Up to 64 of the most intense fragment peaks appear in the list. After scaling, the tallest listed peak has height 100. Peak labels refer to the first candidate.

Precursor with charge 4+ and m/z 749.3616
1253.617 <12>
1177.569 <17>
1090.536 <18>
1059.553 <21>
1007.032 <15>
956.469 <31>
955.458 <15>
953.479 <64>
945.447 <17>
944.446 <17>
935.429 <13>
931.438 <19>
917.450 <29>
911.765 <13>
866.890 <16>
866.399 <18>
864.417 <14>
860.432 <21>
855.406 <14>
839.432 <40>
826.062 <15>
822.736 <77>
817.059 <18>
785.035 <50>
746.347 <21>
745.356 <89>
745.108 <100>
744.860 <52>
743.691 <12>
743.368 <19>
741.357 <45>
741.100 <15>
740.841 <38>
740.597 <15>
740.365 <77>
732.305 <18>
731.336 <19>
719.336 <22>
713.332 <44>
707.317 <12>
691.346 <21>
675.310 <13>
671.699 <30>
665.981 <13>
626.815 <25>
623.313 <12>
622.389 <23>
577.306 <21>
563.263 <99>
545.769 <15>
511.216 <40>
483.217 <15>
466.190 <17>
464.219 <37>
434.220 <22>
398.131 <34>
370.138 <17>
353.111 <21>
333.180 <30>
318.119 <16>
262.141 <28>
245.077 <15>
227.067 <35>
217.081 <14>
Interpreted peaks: 262.141 y2; 333.180 y3; 464.219 y4; 577.306 y5; 740.365 y6; 839.432 y7; 953.479 y8; 1090.536 y9; 545.769 y9²⁺; 1177.569 y10; 866.399 y14²⁺; 785.035 y19³⁺; 822.736 y20³⁺; 860.432 y21³⁺; 917.450 y23³⁺; 245.077 b2; 719.336 b18³⁺; 911.765 b23³⁺; 227.067 b2-H2O; 398.131 b4-H2O; 511.216 b5-H2O; 623.313 b11-H2O²⁺; 217.081 a2; 744.860 precursor-H2O⁴⁺; 745.108 precursor-NH3⁴⁺; 745.356 precursor-NH3⁴⁺ 13C
Interpretation: EDGNILGHK[+57.0215]LEYNYNSHNVYIMADK (35%); else EDGNILGH[+57.0215]KLEYNYNSHNVYIMADK (30%); else EDGNILGHKLE[+57.0215]YNYNSHNVYIMADK (10%)
Neutral mass: 2993.417 Da

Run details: Derived from Homo sapiens. Protein cleavage by trypsin. MS2 spectra: HCD, acquired on Orbitrap Fusion.